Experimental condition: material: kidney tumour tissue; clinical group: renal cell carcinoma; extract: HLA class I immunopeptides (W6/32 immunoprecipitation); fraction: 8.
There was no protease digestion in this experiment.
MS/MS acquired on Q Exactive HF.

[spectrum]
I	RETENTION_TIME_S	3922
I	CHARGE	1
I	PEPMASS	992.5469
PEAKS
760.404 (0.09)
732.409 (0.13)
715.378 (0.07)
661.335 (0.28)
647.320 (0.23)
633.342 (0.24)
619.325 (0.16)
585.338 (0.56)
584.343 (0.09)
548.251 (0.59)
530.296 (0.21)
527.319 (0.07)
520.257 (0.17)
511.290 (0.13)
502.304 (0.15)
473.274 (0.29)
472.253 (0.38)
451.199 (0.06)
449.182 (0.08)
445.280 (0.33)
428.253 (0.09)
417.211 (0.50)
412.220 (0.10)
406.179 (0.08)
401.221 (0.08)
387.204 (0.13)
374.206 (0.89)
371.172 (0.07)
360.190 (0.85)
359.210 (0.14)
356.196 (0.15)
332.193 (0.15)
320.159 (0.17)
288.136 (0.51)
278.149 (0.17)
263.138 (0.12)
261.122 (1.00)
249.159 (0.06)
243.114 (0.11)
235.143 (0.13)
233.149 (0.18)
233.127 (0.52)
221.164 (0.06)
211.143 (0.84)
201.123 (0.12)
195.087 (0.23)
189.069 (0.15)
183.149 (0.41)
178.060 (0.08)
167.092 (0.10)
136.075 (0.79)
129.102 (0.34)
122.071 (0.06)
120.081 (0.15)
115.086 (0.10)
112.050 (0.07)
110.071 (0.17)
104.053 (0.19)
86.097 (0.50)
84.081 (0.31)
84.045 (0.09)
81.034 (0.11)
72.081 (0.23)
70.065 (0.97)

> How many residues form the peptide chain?
The peptide is 9 residues long.

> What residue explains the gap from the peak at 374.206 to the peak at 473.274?
Difference 99.068, in line with valine (V) (residue mass 99.068).

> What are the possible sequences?
LPYVGMVTI
Estimated confidence: 99%
Other possibilities: none in contention

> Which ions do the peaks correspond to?
70.065 = imm. P, 72.081 = imm. V, 86.097 = imm. L/I, 104.053 = imm. M, 136.075 = imm. Y, 183.149 = a2, 211.143 = b2, 233.149 = y2, 288.136 = int. VGM, 320.159 = int. YVG, 360.190 = int. PYV, 374.206 = b3, 387.204 = int. VGMV, 417.211 = int. PYVG, 445.280 = a4, 451.199 = int. YVGM, 473.274 = b4, 502.304 = a5, 530.296 = b5, 548.251 = int. PYVGM, 633.342 = a6, 647.320 = int. PYVGMV, 661.335 = b6, 732.409 = a7, 760.404 = b7

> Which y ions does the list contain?
y2.

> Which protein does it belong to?
Signal peptidase complex catalytic subunit SEC11C (SEC11C, Q9BY50), residues 158 to 166.

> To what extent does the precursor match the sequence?
The deviation from the calculated m/z of 992.5485 is -1.6 ppm.

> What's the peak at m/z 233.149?
Ion y2 is the peak at m/z 233.149: the last 2 residues (TI), charge 1+.